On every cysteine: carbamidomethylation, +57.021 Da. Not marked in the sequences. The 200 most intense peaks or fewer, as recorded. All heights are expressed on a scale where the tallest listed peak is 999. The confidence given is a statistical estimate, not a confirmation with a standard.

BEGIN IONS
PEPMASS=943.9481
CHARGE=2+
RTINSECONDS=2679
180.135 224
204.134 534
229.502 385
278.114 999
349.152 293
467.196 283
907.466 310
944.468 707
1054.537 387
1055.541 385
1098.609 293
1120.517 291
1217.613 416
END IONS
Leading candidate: YNASYAYFTLMNMIGK [0.90]
Chemical formula: C87H127N19O24S2
Calculated monoisotopic mass: 1885.8743 Da
Share of listed intensity explained: 60%
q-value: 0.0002
Neutral mass: 1885.882 Da
Residues whose order the peaks leave open: Y1-N2, S4-A6, T9-I14, G15-K16
Peaks accounted for: 278.11 b2; 204.13 y2; 1217.61 y10; 1054.54 y9; 1055.54 y9 M+1; 907.47 y8; 349.15 b3

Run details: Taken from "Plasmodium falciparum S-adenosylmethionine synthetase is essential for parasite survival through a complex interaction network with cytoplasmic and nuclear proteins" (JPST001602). Sample conditions: organism: Plasmodium falciparum; strain: NF54; extract: streptavidin pull-down of biotinylated proteins; method: nanoLC-MS/MS Orbitrap Exploris 480 DDA positive mode. Proteins were subjected to digestion with trypsin. Dissociation method: HCD.